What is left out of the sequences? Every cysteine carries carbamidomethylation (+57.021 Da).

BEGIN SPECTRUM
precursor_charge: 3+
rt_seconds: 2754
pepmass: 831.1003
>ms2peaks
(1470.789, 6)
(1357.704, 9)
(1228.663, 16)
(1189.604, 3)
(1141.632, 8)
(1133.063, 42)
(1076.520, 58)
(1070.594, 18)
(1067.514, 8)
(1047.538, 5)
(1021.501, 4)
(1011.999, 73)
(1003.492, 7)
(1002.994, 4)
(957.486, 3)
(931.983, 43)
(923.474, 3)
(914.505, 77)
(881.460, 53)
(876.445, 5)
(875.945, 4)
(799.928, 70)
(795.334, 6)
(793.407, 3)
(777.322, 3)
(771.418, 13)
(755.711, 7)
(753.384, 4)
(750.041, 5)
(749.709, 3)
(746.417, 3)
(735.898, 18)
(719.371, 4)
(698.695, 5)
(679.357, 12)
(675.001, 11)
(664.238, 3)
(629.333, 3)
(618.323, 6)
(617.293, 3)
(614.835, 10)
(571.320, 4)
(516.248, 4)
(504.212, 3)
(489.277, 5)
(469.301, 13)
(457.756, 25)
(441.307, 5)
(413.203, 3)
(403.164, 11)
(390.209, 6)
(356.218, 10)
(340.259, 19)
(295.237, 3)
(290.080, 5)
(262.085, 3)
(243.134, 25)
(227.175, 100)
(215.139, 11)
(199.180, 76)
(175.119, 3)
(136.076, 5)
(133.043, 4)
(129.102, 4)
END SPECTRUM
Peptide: LLLECTYGALESAGVPAKEVAGSR [99%]
Share of listed intensity explained: 93%
Bond coverage: 19 of 23
Neutral mass: 2490.279 Da
Residues whose order the peaks leave open: G14-V15, P16-A17, A21-S23
Peak annotations: y1 175.119 | y4 390.209 | y5 489.277 | y6 618.323 | y7 746.417 | y9 914.505 | y9²⁺ 457.756 | y11 1070.594 | y12 1141.632 | y12²⁺ 571.320 | y13 1228.663 | y13²⁺ 614.835 | y14 1357.704 | y14²⁺ 679.357 | y15 1470.789 | y15²⁺ 735.898 | y16²⁺ 771.418 | y17²⁺ 799.928 | y18²⁺ 881.460 | y19²⁺ 931.983 | y20²⁺ 1011.999 | y21²⁺ 1076.520 | y22²⁺ 1133.063 | y22³⁺ 755.711 | y23²⁺ 1189.604 | y23³⁺ 793.407 | b2 227.175 | b3 340.259 | b4 469.301 | b5 629.333 | b9 1021.501 | y19-NH3²⁺ 923.474 | y20-H2O²⁺ 1002.994 | y21-H2O²⁺ 1067.514 | b9-H2O 1003.492 | a2 199.180 | a4 441.307 | int LE-CO 215.139 | int LE 243.134 | int CT 262.085 | int EC 290.080 | int LLE 356.218 | int LEC 403.164 | int LECT 504.212 | int LLEC 516.248 | imm C(cam) 133.043 | imm Y 136.076

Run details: The sample: run type: standard. For these spectra the fragmentation method was HCD. The sample consists of synthetic peptides.